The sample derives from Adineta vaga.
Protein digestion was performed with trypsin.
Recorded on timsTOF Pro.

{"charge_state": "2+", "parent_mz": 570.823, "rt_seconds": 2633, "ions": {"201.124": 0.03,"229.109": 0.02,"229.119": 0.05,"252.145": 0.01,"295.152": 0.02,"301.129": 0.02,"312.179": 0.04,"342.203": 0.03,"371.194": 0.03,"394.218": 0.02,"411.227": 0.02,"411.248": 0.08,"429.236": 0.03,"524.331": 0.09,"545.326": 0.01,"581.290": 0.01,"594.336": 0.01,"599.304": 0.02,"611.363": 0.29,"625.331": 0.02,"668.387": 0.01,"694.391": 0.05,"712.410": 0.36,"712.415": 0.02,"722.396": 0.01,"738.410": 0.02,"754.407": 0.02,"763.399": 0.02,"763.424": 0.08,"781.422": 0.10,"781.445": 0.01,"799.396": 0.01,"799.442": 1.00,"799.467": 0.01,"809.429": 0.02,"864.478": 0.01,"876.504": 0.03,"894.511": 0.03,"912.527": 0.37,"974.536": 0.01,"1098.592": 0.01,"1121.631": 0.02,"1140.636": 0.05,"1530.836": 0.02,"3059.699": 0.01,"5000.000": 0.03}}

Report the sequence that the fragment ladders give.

The 2+ precursor at m/z 570.823 corresponds to a neutral mass of 1139.631 Da.

y series, C-terminal residue first, counted from water plus a proton (19.018):
y2 312.179: +293.161 = possibly H + R (order not shown)
y3 411.248: +99.069 = V
y4 524.331: +113.083 = L/I
y5 611.363: +87.032 = S
y6 712.410: +101.047 = T
y7 799.442: +87.032 = S
y8 912.527: +113.085 = L/I
Beyond the last y ion, up to the whole peptide (MH+): 228.11 = possibly D + L/I, or E + V, or M + P (order not shown)

With a proton (1.007) as the starting point, the b ladder from the N-terminus reads:
b2 229.119: +228.112 = possibly D + L/I, or E + V, or M + P (order not shown)
b3 342.203: +113.084 = L/I
b4 429.236: +87.033 = S

That gives <228.112>LSTSLV<293.161>; these steps do not settle the rest. L is written for L/I.

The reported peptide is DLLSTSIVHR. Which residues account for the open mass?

Gap 228.112 -> DL (228.111)
Gap 293.161 -> HR (293.160)
Calculated mass 1139.630 Da; observed 1139.631 Da.

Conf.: high
Fragment annotation:
799.442 → y7+
912.527 → y8+
712.410 → y6+
611.363 → y5+
524.331 → y4+
411.248 → y3+
229.119 → b2+
1140.636 → parent+
312.179 → y2+
342.203 → b3+
201.124 → a2+
894.511 → y8-H2O+
429.236 → b4+
411.227 → b4-H2O+
295.152 → y2-NH3+
599.304 → b6-H2O+
394.218 → y3-NH3+
594.336 → y5-NH3+